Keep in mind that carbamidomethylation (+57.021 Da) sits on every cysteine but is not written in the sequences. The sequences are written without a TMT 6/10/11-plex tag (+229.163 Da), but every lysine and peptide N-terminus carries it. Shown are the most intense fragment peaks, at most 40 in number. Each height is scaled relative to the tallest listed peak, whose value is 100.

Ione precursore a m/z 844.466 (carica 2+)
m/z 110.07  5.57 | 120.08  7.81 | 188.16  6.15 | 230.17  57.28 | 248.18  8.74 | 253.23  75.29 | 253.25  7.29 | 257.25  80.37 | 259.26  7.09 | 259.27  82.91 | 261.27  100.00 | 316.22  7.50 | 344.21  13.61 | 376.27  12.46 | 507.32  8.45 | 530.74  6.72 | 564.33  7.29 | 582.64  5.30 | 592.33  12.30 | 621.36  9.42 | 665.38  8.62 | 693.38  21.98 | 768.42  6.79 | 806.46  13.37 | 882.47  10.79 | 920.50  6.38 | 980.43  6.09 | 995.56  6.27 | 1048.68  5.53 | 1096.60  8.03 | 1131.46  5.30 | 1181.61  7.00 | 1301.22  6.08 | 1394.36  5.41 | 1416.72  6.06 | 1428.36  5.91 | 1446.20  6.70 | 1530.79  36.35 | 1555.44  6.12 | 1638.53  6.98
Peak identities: 120.08 (immonium F), 230.17 (whole tag), 316.22 (a1), 344.21 (b1), 376.27 (y1), 507.32 (y2), 564.33 (a3), 592.33 (b3), 621.36 (y3), 665.38 (a4), 693.38 (b4), 768.42 (y4), 806.46 (b5), 882.47 (y5), 920.50 (b6), 995.56 (y6), 1096.60 (y7), 1181.61 (b8)
What it could be:
1. NTFTLNFNMK	99%
Elemental formula: C71[13C]8H124N16[15N]2O20S | Monoisotopic mass: 1686.9169 Da | Share of listed intensity explained: 32% | Backbone bonds with an ion: 8 of 9 | Organism: Mytilus galloprovincialis | Observed mass: 1686.917 Da

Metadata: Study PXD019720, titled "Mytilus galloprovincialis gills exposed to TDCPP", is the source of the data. Sample origin: Mytilus galloprovincialis. Cleaved with trypsin. The instrument used was LTQ Orbitrap Elite.